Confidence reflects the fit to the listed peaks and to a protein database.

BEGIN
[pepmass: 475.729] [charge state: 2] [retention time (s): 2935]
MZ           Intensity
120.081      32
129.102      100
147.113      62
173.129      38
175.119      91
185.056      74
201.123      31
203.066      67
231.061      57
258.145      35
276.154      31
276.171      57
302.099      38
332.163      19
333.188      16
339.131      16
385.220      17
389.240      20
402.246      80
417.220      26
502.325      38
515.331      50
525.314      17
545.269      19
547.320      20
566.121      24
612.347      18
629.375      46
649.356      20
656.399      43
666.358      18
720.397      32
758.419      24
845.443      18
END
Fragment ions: y1 +K 147.113 | y2 +E 276.154 | y3 +I 389.240 | y4 +L 502.325 | y5 +M[Oxidation] 649.356 | y6 +A 720.397 | b2 +DD 231.061 | b3 +A 302.099 | y1-H2O 129.102 | y2-H2O 258.145 | y6-CH4SO 656.399 | a2 203.066 | internal-AM[Oxidation]L 332.163
Assignment: DDAM[Oxidation]LIEK - confident, 99%
Mods: oxidation on M4 | Chemical formula: C39H67N9O16S | Theoretical neutral mass: 949.4426 Da | Bond coverage: 6 of 7 | Protein match: Methylcrotonoyl-CoA carboxylase subunit alpha, mitochondrial (MCCC1, Q96RQ3) | Measured neutral mass: 949.443 Da | Peptide ends: one end was not made by the enzyme

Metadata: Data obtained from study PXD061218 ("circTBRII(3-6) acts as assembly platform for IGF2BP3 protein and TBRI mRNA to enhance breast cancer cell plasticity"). Species: Homo sapiens. Recorded for this sample: strain: MDA-MB-231; material: cell lysate; extract: RNA pull-down with biotinylated antisense probe, on-bead tryptic digest. Protein digestion was performed with trypsin. Spectra were acquired by HCD fragmentation; the instrument was Orbitrap Exploris 480.